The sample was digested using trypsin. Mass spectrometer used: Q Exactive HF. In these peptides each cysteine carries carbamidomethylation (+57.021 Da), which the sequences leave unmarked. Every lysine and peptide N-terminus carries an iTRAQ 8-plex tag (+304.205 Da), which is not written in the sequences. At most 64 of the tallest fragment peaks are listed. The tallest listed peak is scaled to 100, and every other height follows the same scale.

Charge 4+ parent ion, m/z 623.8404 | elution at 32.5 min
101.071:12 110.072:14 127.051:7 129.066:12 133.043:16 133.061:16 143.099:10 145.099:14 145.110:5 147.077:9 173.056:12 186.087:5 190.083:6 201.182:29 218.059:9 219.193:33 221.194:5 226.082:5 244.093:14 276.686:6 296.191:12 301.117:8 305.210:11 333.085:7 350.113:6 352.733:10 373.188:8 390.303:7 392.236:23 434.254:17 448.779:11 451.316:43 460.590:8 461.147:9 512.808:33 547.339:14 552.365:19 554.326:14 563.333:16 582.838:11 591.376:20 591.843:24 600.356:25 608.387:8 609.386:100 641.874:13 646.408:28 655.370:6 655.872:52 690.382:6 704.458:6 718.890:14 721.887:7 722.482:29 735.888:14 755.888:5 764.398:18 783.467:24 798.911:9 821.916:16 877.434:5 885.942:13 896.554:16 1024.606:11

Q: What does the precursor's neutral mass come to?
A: Neutral mass = 4 × (m/z − 1.00728) = 2491.332 Da.

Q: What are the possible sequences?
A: {"EIVHIQTGQCGN(+0.98)QIGTK": 0.85, "EIVHIQTGQCGNQ(+0.98)IGTK": 0.05}

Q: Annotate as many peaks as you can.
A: 451.316 is y1 | 552.365 is y2 | 276.686 is y2^2+ | 609.386 is y3 | 798.911 is y12^2+ | 434.254 is b1 | 547.339 is b2 | 646.408 is b3 | 783.467 is b4 | 392.236 is b4^2+ | 896.554 is b5 | 448.779 is b5^2+ | 1024.606 is b6 | 512.808 is b6^2+ | 563.333 is b7^2+ | 591.843 is b8^2+ | 655.872 is b9^2+ | 735.888 is b10^2+ | 764.398 is b11^2+ | 821.916 is b12^2+ | 885.942 is b13^2+ | 591.376 is y3-18 | 296.191 is y3-18^2+ | 704.458 is y4-18 | 352.733 is y4-18^2+ | 554.326 is b7-18^2+ | 582.838 is b8-18^2+ | 755.888 is b11-17^2+ | 877.434 is b13-17^2+ | 173.056 is internal-GN(+0.98) | 186.087 is internal-GQ | 218.059 is internal-CG | 244.093 is internal-N(+0.98)Q | 301.117 is internal-GN(+0.98)Q | 333.085 is internal-CGN(+0.98) | 461.147 is internal-QCGN(+0.98) | 101.071 is imm. Q | 110.072 is imm. H | 133.043 is imm. C(cam)

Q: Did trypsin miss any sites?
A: None present.

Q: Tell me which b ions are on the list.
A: b1, b2, b3, b4, b5, b6, b7, b8, b9, b10, b11, b12 and b13.

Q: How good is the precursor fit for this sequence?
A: Compared with the calculated m/z (623.8401), the error amounts to +0.4 ppm.

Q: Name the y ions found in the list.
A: y1, y2, y3 and y12.